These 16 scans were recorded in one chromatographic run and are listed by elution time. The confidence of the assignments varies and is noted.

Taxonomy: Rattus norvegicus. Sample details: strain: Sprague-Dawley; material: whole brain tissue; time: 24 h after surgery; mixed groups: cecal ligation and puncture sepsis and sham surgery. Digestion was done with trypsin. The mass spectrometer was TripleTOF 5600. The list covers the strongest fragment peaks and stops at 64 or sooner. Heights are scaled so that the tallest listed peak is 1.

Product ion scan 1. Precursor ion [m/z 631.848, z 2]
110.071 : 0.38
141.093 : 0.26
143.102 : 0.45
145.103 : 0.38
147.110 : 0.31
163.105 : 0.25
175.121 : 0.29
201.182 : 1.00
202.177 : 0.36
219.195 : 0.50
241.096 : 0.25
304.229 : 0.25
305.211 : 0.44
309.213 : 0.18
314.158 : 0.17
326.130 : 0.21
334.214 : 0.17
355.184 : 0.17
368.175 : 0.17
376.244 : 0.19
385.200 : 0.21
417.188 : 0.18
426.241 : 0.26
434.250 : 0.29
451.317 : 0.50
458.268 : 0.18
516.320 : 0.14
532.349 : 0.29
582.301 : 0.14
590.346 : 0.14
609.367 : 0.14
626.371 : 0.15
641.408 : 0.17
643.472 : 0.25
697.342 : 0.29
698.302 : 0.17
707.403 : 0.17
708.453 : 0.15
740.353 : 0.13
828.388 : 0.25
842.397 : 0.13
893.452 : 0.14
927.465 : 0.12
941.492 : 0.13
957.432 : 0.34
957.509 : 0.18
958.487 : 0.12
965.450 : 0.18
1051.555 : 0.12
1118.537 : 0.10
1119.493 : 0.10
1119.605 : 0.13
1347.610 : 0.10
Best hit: no confident match
Neutral mass: 1261.681 Da

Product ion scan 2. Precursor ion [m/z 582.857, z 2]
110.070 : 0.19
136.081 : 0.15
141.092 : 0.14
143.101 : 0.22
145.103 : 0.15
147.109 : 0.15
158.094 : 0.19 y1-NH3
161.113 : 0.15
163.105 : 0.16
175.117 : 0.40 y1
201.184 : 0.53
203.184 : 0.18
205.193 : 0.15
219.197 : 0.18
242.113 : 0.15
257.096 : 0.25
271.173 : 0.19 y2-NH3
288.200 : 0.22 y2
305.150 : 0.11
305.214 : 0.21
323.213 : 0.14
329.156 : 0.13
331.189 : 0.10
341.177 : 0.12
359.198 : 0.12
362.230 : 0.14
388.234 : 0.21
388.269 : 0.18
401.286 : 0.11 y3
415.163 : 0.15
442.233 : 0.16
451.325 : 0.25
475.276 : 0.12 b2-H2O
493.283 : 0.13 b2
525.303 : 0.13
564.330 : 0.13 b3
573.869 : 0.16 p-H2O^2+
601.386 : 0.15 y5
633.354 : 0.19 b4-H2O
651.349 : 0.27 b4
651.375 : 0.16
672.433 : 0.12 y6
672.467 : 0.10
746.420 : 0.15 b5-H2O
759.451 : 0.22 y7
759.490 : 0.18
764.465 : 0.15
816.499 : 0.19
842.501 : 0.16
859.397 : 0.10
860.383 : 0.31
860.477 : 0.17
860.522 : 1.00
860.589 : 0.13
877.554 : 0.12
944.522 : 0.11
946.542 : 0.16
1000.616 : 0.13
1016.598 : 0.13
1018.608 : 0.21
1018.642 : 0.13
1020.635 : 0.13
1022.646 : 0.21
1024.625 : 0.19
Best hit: [iTRAQ8plex]-TSASIILR (good)
Calculated monoisotopic mass: 1163.7181 Da
Protein match: T-complex protein 1 subunit alpha (Tcp1, P28480)
Neutral mass: 1163.699 Da

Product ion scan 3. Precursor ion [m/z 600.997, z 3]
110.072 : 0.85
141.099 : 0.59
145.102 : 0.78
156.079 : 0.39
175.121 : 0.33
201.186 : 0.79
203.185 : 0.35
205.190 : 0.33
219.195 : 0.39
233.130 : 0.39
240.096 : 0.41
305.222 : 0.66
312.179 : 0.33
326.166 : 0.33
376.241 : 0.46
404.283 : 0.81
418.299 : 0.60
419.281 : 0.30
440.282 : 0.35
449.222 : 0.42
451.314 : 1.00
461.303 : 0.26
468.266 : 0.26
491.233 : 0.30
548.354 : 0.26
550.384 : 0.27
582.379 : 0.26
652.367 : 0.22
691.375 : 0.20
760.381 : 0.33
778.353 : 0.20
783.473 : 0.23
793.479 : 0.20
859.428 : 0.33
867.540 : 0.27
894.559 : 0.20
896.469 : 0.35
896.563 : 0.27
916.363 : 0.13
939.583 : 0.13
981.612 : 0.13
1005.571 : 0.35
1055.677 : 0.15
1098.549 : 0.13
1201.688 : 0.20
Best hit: unassigned
Neutral mass: 1799.969 Da

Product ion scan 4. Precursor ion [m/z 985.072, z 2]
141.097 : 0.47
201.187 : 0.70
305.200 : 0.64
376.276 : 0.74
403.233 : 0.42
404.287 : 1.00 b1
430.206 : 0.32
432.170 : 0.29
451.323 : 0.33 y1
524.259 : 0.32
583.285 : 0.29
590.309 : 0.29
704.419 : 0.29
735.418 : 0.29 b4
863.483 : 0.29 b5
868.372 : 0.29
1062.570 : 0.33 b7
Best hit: [iTRAQ8plex]-VTETQAQVDELK[iTRAQ8plex] (good)
Calculated monoisotopic mass: 1968.0989 Da
Neutral mass: 1968.129 Da

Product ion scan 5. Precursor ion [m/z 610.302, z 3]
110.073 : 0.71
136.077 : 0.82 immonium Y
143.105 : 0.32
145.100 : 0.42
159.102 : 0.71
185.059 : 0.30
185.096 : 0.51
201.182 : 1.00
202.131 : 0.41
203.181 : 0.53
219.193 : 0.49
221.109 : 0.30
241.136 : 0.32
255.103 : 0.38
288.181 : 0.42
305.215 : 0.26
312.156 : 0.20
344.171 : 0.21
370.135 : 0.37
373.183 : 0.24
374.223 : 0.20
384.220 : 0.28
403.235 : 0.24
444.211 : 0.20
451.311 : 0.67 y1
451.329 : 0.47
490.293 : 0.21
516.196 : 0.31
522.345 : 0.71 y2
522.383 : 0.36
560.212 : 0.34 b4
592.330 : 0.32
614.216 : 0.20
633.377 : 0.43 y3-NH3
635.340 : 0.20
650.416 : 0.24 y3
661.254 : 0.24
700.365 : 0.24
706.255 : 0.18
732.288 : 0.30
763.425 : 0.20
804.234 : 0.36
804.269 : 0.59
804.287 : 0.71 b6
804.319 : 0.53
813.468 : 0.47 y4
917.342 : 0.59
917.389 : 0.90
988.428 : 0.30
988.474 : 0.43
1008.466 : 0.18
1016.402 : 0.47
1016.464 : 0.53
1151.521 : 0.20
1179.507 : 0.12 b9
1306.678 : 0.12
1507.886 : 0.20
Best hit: [Acetyl]-MDDREDLVYQAK[iTRAQ8plex] (fair)
Neutral mass: 1827.884 Da

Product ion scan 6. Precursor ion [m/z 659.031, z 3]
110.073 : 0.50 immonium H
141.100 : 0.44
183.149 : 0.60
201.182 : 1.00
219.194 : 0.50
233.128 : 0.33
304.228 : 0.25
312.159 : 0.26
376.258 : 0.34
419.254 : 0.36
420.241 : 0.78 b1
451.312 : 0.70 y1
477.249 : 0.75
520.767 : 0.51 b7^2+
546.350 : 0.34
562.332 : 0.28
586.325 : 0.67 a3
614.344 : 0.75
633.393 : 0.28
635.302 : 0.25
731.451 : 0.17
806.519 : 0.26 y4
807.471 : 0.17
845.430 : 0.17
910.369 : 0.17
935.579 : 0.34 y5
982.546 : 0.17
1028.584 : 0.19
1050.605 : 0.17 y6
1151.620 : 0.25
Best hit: [iTRAQ8plex]-DGHPITDELLEK[iTRAQ8plex] (tentative)
Neutral mass: 1974.071 Da

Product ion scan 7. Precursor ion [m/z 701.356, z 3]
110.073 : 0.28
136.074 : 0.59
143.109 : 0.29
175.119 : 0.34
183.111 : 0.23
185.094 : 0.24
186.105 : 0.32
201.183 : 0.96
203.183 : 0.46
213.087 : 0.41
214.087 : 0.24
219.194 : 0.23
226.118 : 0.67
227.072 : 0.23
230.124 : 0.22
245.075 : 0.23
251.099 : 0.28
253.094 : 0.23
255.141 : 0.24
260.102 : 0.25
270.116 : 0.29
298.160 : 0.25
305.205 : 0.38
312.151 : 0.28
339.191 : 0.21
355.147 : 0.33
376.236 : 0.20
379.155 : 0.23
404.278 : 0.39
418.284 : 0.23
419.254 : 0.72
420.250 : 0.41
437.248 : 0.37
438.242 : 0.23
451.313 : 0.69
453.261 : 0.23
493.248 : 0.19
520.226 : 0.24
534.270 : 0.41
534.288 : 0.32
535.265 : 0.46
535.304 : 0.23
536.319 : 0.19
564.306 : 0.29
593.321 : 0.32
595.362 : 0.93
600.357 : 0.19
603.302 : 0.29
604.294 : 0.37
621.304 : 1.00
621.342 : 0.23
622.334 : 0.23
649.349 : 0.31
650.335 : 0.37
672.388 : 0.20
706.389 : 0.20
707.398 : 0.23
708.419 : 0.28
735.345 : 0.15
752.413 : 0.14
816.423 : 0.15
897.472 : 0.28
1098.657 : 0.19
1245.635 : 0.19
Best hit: not identified
Neutral mass: 2101.046 Da

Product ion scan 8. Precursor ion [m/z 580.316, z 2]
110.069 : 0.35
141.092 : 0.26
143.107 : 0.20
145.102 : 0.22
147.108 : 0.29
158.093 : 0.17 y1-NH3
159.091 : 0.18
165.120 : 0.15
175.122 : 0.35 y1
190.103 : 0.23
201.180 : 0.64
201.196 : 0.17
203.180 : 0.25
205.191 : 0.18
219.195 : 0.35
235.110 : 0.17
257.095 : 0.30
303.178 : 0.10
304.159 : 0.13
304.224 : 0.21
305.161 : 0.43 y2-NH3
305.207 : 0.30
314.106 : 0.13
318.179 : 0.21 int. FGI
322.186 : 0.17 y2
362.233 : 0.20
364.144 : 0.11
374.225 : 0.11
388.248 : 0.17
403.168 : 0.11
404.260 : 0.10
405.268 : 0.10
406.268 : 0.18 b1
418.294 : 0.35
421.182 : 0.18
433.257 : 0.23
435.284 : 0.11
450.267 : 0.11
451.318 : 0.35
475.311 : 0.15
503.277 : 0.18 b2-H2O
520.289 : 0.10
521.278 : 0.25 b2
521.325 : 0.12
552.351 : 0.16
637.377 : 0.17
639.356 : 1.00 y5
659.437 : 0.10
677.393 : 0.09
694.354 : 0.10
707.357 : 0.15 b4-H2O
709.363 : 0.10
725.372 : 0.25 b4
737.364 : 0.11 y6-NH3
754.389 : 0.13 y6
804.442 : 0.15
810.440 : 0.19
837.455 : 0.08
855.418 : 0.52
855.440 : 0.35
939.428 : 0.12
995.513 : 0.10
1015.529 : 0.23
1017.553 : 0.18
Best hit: [iTRAQ8plex]-TDFGIFR (tentative)
Neutral mass: 1158.617 Da

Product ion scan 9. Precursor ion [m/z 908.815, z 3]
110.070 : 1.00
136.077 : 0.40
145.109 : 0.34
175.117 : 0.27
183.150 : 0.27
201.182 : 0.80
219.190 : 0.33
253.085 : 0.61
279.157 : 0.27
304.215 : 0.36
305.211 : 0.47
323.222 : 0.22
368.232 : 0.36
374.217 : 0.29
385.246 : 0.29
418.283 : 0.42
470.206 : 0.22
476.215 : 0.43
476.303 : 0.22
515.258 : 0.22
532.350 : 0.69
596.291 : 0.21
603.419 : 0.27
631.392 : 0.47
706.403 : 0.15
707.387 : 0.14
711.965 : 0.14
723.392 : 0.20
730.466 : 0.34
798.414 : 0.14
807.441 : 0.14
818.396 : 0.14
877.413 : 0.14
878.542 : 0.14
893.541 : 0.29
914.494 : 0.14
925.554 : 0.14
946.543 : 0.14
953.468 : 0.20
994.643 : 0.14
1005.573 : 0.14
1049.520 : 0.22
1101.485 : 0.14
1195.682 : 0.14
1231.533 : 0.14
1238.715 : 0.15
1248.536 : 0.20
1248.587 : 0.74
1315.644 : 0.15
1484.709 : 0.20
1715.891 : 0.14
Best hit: unidentified
Neutral mass: 2723.423 Da

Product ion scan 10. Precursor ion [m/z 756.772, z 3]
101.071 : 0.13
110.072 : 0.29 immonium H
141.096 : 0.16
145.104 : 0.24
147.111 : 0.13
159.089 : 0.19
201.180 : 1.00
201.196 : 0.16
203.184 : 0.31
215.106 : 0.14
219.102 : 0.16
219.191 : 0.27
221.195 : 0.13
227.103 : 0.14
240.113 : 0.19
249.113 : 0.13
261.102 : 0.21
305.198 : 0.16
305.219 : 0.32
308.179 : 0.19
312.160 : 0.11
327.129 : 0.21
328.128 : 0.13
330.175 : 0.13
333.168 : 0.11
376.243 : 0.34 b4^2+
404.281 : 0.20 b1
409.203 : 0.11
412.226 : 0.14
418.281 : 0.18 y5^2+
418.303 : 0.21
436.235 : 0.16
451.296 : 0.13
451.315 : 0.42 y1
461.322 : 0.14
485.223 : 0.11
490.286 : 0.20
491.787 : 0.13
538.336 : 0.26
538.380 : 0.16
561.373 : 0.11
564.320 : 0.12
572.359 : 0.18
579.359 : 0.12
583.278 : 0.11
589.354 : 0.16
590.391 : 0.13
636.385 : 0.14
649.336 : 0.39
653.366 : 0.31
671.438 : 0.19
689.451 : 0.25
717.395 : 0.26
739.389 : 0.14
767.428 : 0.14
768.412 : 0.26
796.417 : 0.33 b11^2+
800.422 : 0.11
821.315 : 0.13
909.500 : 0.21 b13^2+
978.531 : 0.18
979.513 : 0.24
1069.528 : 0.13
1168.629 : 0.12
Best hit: [iTRAQ8plex]-VIPHFFC[Carbamidomethyl]DLSALLK[iTRAQ8plex] (speculative); else [iTRAQ8plex]-VIPHFFC[Carbamidomethyl]DISALLK[iTRAQ8plex] (speculative); else [iTRAQ8plex]-ALTVPELTQQVFDAK[iTRAQ8plex] (speculative)
Neutral mass: 2267.294 Da

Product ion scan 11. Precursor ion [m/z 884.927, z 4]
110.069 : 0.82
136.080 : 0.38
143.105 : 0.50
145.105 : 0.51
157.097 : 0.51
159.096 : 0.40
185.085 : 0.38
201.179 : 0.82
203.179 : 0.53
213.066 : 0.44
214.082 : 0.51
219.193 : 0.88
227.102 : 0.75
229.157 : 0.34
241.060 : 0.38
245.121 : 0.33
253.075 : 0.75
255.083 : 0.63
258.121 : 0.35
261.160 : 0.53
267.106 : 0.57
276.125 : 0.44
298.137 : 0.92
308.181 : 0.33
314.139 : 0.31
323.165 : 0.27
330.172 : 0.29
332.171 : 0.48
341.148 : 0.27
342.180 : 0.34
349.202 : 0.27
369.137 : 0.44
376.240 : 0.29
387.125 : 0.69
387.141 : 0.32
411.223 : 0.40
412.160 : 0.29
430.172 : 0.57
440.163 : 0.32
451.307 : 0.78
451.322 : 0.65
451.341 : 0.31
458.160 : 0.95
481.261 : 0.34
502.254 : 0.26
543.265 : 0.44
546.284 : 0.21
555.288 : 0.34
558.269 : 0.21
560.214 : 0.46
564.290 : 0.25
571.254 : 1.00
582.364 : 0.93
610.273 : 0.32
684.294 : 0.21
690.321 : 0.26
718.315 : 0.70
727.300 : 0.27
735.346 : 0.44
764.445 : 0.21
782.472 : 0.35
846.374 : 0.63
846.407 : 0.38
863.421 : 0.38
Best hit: not identified
Neutral mass: 3535.679 Da

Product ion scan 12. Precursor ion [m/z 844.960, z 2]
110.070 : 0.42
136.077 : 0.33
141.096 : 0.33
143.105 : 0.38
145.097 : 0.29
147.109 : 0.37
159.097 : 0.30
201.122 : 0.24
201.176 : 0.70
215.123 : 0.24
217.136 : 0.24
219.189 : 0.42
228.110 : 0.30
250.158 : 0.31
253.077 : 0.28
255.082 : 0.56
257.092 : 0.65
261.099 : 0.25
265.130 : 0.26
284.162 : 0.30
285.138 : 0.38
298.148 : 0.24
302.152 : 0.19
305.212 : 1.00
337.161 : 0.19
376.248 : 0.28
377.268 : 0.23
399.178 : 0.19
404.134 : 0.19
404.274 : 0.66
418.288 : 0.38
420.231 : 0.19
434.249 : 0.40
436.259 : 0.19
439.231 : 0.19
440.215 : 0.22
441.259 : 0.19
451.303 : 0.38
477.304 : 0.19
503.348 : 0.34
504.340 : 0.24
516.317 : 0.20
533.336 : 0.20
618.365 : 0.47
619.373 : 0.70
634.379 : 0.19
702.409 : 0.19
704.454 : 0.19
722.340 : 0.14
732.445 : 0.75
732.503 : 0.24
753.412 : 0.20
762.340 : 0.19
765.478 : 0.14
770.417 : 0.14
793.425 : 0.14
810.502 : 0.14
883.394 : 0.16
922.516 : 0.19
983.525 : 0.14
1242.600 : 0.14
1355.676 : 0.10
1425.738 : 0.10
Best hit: no reliable match
Neutral mass: 1687.905 Da

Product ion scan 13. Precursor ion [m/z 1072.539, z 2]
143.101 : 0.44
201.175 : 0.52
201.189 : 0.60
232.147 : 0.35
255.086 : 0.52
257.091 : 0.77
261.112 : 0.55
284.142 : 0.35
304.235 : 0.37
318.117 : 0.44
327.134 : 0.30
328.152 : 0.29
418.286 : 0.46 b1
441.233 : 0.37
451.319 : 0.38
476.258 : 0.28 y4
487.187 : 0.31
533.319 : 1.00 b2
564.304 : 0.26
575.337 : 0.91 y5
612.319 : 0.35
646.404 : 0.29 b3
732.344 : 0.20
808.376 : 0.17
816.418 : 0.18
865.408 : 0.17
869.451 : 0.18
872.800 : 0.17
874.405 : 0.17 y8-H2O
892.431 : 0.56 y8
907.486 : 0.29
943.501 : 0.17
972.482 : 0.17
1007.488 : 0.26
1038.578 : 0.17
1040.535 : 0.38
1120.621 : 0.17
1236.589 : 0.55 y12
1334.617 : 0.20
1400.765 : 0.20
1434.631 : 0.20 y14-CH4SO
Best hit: [iTRAQ8plex]-LDLM[Oxidation]DAGTDAMDVLMGR (good)
Calculated monoisotopic mass: 2143.0266 Da
Protein match: Dynamin-1-like protein (Dnm1l, O35303)
Neutral mass: 2143.063 Da

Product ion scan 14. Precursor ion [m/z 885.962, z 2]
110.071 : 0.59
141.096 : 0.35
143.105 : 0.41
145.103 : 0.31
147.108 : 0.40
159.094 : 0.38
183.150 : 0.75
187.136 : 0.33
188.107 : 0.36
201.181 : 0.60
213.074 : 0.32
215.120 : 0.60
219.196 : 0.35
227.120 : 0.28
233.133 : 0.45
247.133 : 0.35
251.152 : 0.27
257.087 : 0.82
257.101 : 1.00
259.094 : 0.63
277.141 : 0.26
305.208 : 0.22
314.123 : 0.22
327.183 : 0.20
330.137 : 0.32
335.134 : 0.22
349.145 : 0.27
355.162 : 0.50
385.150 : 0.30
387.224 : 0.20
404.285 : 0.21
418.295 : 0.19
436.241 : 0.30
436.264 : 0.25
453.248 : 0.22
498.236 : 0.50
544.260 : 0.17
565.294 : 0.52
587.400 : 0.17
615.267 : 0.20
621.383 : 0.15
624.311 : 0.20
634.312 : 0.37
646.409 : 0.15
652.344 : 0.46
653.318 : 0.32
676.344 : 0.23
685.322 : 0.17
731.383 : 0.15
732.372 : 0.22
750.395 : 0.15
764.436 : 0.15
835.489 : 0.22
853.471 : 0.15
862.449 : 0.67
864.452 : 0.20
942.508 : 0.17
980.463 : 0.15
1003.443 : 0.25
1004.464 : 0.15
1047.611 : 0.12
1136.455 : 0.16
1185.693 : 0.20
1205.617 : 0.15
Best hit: not identified
Neutral mass: 1769.909 Da

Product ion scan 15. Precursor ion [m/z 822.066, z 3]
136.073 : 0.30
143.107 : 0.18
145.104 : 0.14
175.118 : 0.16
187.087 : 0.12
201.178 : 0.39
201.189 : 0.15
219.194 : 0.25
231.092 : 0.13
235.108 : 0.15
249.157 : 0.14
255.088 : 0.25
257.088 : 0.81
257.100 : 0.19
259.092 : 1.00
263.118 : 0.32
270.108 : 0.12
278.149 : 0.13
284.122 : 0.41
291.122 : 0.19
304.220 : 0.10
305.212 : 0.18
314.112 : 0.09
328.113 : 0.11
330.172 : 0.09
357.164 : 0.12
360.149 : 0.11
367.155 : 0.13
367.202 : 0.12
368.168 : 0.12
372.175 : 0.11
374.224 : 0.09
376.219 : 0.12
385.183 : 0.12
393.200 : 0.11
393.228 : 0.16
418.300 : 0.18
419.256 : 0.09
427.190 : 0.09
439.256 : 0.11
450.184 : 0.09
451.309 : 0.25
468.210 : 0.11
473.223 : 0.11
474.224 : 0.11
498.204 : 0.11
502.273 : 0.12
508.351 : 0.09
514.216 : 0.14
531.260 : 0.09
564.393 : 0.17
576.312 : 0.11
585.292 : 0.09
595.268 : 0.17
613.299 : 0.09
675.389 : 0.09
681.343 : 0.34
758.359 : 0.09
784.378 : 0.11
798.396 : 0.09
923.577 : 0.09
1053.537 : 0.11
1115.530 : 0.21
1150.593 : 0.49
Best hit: unknown
Neutral mass: 2463.176 Da

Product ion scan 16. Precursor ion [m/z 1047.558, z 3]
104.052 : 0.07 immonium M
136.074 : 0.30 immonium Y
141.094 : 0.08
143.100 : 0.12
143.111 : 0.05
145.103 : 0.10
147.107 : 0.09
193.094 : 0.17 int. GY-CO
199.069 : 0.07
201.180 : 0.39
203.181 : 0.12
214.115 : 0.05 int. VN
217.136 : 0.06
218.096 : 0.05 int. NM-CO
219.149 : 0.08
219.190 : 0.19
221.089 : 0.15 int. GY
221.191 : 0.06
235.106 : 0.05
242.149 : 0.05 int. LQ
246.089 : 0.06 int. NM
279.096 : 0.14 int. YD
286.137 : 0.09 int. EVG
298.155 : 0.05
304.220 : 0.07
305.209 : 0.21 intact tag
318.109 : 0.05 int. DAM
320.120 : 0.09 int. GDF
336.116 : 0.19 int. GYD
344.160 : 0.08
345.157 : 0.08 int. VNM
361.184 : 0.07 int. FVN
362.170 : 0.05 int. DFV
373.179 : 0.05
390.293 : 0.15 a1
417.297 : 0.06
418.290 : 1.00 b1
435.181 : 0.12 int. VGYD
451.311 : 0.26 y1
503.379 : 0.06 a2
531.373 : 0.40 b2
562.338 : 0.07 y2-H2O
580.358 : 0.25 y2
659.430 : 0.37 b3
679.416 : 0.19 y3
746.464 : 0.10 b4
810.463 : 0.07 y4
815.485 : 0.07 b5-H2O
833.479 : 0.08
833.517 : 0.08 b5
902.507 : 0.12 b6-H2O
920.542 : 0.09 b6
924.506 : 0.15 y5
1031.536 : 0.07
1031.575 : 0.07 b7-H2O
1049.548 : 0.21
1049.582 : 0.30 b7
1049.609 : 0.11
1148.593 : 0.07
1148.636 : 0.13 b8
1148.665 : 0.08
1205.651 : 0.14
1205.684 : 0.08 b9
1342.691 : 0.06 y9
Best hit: [iTRAQ8plex]-ILQSSSEVGYDAMLGDFVNMVEK[iTRAQ8plex] (firm)
Calculated monoisotopic mass: 3139.6031 Da
Neutral mass: 3139.652 Da